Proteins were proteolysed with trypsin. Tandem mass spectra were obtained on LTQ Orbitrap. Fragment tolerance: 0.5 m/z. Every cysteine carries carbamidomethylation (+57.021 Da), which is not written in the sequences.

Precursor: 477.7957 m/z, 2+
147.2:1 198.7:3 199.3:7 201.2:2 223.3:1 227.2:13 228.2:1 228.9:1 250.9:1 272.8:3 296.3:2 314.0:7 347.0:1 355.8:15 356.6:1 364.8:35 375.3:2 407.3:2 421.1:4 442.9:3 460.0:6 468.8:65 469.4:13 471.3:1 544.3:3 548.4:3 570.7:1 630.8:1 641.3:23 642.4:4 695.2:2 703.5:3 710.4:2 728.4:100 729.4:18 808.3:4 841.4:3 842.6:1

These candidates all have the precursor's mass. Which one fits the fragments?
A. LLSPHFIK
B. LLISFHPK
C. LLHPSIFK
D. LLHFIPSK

A (LLSPHFIK). Matched b and y fragment ions: 14 for A, 8 for B, 10 for C and 8 for D.

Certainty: 99%
Assignments:
mz,ion
728.4,y6
468.8,precursor-H2O++
364.8,y6++
641.3,y5
729.4,y6 13C
355.8,y6-H2O++
227.2,b2
199.3,a2
314.0,b3
808.3,b7
642.4,y5 13C
421.1,y7++
544.3,y4
272.8,y4++
841.4,y7
548.4,b5
296.3,b3-H2O
710.4,y6-H2O
695.2,b6
842.6,y7 13C